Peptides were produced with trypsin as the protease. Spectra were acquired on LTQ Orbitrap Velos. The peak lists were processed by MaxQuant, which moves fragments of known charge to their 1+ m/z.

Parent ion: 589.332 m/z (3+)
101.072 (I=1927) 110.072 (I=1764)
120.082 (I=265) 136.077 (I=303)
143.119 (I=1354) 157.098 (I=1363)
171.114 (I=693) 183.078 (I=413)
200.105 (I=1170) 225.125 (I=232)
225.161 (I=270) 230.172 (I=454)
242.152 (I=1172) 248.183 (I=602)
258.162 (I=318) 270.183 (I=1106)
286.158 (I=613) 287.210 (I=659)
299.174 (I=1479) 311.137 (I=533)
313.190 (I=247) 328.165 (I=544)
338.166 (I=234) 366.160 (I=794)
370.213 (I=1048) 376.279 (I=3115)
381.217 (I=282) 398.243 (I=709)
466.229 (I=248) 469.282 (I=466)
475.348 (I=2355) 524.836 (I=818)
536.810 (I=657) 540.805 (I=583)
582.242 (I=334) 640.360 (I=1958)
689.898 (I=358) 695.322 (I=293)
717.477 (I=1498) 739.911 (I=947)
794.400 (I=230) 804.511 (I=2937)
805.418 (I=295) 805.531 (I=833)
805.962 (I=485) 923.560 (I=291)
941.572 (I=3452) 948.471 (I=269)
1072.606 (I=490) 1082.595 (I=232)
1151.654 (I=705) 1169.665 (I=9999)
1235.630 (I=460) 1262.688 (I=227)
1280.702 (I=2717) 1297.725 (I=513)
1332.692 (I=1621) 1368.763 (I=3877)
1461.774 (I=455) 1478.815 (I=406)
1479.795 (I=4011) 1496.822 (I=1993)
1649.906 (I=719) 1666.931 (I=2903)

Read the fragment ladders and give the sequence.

Converting the precursor at m/z 589.332 (3+) to neutral mass gives 1764.974 Da.

y ladder, starting at 19.018 for water plus a proton, read from the C-terminus:
y1 376.279: +357.261 = K(+229.16)
y2 475.348: +99.069 = V
y4 717.477: +242.129 = possibly E + L/I
y5 804.511: +87.034 = S
y6 941.572: +137.061 = H
y7 1072.606: +131.034 = M
y8 1169.665: +97.059 = P
y9 1297.725: +128.060 = Q
y10 1368.763: +71.038 = A
y11 1496.822: +128.059 = Q
y13 1666.931: +170.109 = possibly A + V, or G + L/I
MH+ minus the last y ion: 99.05 = V

The b-ion series, read from the N-terminus, with a start of 1.007 (one proton):
b? 157.098: +156.091 = possibly R, or G + V
b? 270.183: +113.085 = L/I
b? 398.243: +128.060 = Q
b? 469.282: +71.039 = A

The complement of y 1666.931 lies 57.04 from b 157.098: G

That gives VGLQAQPMHS(242.129 Da)VK[TMT6plex]; these steps do not settle the rest. L stands for leucine or isoleucine, which have the same mass.

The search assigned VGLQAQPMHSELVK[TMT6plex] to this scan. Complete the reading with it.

242.129 = EL (calculated 242.127)
The peptide's calculated mass is 1764.976 Da.

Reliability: 99%
Identified fragments: [(101.072, "imm(Q)"), (110.072, "imm(H)"), (143.119, "int. GL-CO"), (157.098, "b(2)"), (171.114, "int. GL"), (200.105, "int. QA"), (230.172, "intact tag"), (242.152, "int. LQ"), (270.183, "b(3)"), (299.174, "int. GLQ"), (313.190, "int. LQA"), (328.165, "int. QAQ"), (366.160, "int. PMH"), (370.213, "int. GLQA"), (376.279, "y(1)"), (381.217, "b(4)-NH3"), (398.243, "b(4)"), (469.282, "b(5)"), (475.348, "y(2)"), (536.810, "y(7)^2+"), (582.242, "int. PMHSE"), (640.360, "y(9)-H2O^2+"), (695.322, "int. PMHSEL"), (717.477, "y(4)"), (739.911, "y(11)-H2O^2+"), (804.511, "y(5)"), (923.560, "y(6)-H2O"), (941.572, "y(6)"), (1072.606, "y(7)"), (1151.654, "y(8)-H2O"), (1169.665, "y(8)"), (1280.702, "y(9)-NH3"), (1297.725, "y(9)"), (1368.763, "y(10)"), (1478.815, "y(11)-H2O"), (1479.795, "y(11)-NH3"), (1496.822, "y(11)"), (1649.906, "y(13)-NH3"), (1666.931, "y(13)")]